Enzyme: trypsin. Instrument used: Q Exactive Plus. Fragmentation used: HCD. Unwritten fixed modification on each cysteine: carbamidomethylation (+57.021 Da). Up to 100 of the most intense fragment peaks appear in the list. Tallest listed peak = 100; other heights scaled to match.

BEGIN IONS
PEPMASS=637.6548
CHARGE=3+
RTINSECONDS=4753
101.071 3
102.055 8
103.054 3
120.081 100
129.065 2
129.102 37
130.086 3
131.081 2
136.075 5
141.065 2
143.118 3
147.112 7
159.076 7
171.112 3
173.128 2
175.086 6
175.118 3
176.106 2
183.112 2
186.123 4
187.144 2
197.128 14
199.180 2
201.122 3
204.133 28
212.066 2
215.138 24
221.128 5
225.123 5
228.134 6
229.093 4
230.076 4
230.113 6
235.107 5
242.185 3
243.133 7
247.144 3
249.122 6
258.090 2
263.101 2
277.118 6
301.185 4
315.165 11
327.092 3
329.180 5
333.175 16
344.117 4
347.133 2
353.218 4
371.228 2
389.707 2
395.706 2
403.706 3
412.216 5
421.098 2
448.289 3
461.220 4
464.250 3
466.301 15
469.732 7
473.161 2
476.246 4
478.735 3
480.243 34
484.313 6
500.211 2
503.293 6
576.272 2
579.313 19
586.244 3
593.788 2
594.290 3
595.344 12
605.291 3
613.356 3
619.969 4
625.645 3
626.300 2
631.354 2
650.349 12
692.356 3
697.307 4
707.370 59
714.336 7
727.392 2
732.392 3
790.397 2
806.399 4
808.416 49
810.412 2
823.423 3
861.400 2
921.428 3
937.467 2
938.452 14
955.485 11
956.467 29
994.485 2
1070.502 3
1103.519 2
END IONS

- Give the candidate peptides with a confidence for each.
  ELKLENNDFTGAVFEGK, probability 99%

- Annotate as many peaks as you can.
  101.071 = internal-GA-CO, 102.055 = a1, 120.081 = imm(F), 129.065 = internal-GA, 129.102 = y1-H2O, 130.086 = y1-NH3, 131.081 = internal-TG-CO, 141.065 = internal-TG-H2O, 143.118 = internal-AV-CO, 147.112 = y1, 159.076 = internal-TG, 171.112 = internal-AV, 186.123 = y2-H2O, 204.133 = y2, 215.138 = a2, 221.128 = internal-FT-CO, 225.123 = b2-H2O, 228.134 = internal-GAV, 229.093 = internal-NN, 230.076 = internal-ND, 230.113 = internal-TGA, 235.107 = internal-DF-CO, 242.185 = internal-LK, 243.133 = b2, 247.144 = internal-VF, 249.122 = internal-FT, 263.101 = internal-DF, 277.118 = internal-FE, 315.165 = y3-H2O, 329.180 = internal-TGAV, 333.175 = y3, 344.117 = internal-NND, 353.218 = b3-H2O, 371.228 = b3, 395.706 = y8-H2O++, 412.216 = b7-H2O++, 466.301 = b4-H2O, 469.732 = b8-H2O++, 473.161 = internal-ENND, 478.735 = b8++, 480.243 = y4, 484.313 = b4, 579.313 = y5, 593.788 = b10-H2O++, 594.290 = b10-H2O++ iso1, 595.344 = b5-H2O, 613.356 = b5, 650.349 = y6, 707.370 = y7, 727.392 = b6, 808.416 = y8, 823.423 = b7-H2O, 937.467 = y9-H2O, 938.452 = b8-H2O, 955.485 = y9, 956.467 = b8, 1070.502 = y10

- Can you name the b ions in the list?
  b2, b3, b4, b5, b6 and b8.

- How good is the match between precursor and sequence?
  Computed m/z 637.6547, giving +0.2 ppm error.

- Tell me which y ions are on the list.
  y1, y2, y3, y4, y5, y6, y7, y8, y9 and y10.

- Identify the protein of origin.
  Large ribosomal subunit protein uL10c (AXG93_1544s1130, A0A176VQZ5), residues 164 to 180; number of other genes with the same peptide: 1.